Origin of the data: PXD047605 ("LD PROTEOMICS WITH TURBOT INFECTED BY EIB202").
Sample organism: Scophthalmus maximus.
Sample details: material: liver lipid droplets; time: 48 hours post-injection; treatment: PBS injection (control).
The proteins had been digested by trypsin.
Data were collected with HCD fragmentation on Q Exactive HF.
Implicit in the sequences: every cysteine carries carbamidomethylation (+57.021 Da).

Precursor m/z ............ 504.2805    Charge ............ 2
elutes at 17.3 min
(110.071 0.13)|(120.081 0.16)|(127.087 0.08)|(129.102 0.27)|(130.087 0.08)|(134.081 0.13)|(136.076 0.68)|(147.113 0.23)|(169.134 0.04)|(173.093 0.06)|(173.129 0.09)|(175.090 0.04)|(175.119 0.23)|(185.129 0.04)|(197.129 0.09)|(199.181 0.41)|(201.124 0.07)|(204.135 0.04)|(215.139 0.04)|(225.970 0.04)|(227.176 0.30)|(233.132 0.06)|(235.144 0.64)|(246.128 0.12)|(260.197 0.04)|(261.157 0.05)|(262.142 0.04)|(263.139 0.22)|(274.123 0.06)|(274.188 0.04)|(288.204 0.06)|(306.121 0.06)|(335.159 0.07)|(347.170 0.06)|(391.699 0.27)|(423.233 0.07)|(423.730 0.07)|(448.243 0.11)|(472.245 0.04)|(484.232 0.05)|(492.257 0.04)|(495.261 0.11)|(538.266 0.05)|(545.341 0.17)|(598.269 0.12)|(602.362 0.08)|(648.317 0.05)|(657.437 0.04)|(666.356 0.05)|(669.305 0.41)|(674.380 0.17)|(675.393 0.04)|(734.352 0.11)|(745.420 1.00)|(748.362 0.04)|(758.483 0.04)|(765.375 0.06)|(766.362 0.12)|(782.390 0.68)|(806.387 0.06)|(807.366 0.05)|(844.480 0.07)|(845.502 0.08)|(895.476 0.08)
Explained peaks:
175.12  y1 +R
288.20  y2 +L
545.34  y5 +GTV
674.38  y6 +E
745.42  y7 +A
263.14  b2 +YV
235.14  a2
136.08  Imm-Y
Possible identities:
#1 YVAEGTVLR 99%
Mods: none; Theoretical neutral mass: 1006.5447 Da; Precursor mass error: +1.7 ppm; Share of listed intensity explained: 35%; Bond coverage: 5 of 8; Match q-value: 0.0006; Measured neutral mass: 1006.546 Da; Order taken from the database: Y1-V2, G5-V7